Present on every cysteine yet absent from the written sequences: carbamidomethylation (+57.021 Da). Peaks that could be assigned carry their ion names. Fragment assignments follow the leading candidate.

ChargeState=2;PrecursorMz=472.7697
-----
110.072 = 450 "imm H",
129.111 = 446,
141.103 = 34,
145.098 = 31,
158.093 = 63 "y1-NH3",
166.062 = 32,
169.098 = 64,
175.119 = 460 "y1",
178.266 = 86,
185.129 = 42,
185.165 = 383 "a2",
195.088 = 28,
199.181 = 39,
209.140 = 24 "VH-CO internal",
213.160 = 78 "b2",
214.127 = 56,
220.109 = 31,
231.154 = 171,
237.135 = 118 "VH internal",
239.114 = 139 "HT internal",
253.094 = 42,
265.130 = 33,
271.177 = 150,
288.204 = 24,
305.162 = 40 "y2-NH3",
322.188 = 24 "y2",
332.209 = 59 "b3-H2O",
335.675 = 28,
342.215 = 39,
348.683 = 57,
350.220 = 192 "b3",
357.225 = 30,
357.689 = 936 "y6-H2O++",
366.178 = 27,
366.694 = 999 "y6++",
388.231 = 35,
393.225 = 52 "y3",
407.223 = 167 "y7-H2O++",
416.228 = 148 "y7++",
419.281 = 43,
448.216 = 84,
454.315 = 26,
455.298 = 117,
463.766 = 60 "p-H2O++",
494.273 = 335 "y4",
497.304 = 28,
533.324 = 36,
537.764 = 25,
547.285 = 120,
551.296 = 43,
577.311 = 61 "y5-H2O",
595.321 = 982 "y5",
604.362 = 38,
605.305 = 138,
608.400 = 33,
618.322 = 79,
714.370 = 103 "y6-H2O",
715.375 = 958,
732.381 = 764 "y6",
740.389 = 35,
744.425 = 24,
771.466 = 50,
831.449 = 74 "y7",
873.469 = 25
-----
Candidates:
  IVHTTAFR [99%]
Chemical formula: C43H69N13O11
Theoretical neutral mass: 943.5240 Da
Precursor mass error: +0.9 ppm
Explained intensity: 66%
Bond coverage: 7 of 7
Organism: Rhizobium etli
Precursor neutral mass: 943.525 Da
Residues whose order the peaks leave open: none

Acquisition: Derived from Rhizobium etli CFN 42. Digestion was done with trypsin. Mass spectrometer: LTQ. Fragmentation method: HCD.